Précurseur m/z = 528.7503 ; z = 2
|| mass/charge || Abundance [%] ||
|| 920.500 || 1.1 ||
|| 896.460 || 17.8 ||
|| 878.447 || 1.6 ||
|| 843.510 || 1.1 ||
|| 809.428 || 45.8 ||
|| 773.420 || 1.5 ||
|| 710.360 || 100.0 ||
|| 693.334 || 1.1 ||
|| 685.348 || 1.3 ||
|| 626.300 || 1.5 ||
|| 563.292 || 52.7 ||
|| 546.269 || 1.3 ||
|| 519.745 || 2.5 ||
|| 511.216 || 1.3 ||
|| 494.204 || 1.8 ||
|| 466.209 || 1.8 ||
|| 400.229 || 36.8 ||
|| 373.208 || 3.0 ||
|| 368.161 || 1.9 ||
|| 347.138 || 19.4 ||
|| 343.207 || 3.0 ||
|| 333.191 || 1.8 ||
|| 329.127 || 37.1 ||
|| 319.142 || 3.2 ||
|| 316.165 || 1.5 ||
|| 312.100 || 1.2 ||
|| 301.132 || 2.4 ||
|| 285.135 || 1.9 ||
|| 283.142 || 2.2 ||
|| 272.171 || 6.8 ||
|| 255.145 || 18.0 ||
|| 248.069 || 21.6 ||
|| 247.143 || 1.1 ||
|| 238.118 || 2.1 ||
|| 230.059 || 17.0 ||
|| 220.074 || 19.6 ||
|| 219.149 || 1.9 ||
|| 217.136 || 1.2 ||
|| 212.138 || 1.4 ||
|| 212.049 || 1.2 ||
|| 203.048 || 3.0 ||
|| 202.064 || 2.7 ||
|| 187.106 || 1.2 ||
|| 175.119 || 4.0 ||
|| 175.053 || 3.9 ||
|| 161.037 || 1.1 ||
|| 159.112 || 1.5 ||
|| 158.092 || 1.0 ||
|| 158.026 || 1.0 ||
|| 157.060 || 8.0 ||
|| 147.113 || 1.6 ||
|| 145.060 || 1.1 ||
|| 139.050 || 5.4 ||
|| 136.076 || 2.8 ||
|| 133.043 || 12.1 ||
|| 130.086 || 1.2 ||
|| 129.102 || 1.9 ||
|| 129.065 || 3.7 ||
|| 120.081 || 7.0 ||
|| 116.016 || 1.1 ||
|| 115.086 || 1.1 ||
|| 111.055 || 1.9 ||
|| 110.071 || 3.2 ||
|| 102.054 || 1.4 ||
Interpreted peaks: y1 +R 175.119, y2 +P 272.171, y3 +A 343.207, y4 +G 400.229, y5 +Y 563.292, y6 +F 710.360, y7 +V 809.428, y8 +S 896.460, b2 +C(+57.02)S 248.069, b3 +V 347.138, b4 +F 494.204, y1-17 158.092, y2-17 255.145, y5-17 546.269, y6-17 693.334, y8-18 878.447, b2-18 230.059, b3-18 329.127, a1 133.043, a2 220.074, a3 319.142, a4 466.209, precursor-18^2 519.745, GA internal 129.065, SV-28 internal 159.112, SV internal 187.106, VF-28 internal 219.149, VF internal 247.143, FYG internal 368.161, imm F 120.081, imm Y 136.076
Best candidate: C(+57.02)SVFYGAPR (99%)
PTMs: carbamidomethylation on C1
Precursor error: +0.2 ppm
Explained intensity: 87%
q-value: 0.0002
Residues whose order the peaks leave open: none

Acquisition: Cleaved with trypsin. Instrument of acquisition: Orbitrap Fusion Lumos.